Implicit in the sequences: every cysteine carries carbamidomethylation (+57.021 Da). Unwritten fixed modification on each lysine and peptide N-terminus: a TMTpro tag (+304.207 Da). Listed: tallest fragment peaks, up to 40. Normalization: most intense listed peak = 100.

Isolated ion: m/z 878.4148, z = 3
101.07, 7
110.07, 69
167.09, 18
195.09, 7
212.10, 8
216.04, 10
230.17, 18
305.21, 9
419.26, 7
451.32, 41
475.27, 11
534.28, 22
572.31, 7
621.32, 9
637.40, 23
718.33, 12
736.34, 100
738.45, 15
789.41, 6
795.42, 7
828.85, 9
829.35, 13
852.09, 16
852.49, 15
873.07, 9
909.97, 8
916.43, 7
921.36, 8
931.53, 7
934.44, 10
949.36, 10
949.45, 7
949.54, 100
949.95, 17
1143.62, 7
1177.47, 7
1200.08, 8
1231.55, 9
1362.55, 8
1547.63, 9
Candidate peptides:
1. NDSDPTY[Phospho]GQQGHPNTWK | confident, 99%
Modifications: phosphorylation on Y7; Molecular formula: C99[13C]14H168N27[15N]4O39P; Precursor error: +0.8 ppm; Explained intensity: 80%; Bond coverage: 14 of 16; Protein: Lipoma-preferred partner (LPP, Q93052); Protein positions: 311-327; Taxon: Homo sapiens; Precursor neutral mass: 2632.223 Da; Order not shown by the fragments: P5-T6, G8-Q9
Labelled peaks:
- y1, 451.32
- y2, 637.40
- y3, 738.45
- y4, 852.49
- y5, 949.54
- y5++, 475.27
- y7, 1143.62
- y7++, 572.31
- y13++, 949.45
- b1, 419.26
- b2, 534.28
- b3, 621.32
- b4, 736.34
- b6, 934.44
- b7, 1177.47
- b9, 1362.55
- b11, 1547.63
- y5-H2O, 931.53
- b4-H2O, 718.33
- b6-H2O, 916.43
- internal-GH-CO, 167.09
- internal-GH, 195.09
- internal-PN, 212.10
- imm(Q), 101.07
- imm(H), 110.07
- imm(Y(ph)), 216.04
- cleaved tag, 305.21

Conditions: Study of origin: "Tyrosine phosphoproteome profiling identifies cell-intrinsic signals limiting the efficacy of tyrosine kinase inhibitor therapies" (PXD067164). The sample under study is from Homo sapiens. Sample details: material: cultured cancer cells; medium: RPMI-1640 with 10% FBS; extract: phosphotyrosine peptide immunoprecipitation then Fe-NTA enrichment. Proteins were cut into peptides with trypsin. Which instrument and fragmentation? Orbitrap Exploris 480 and HCD.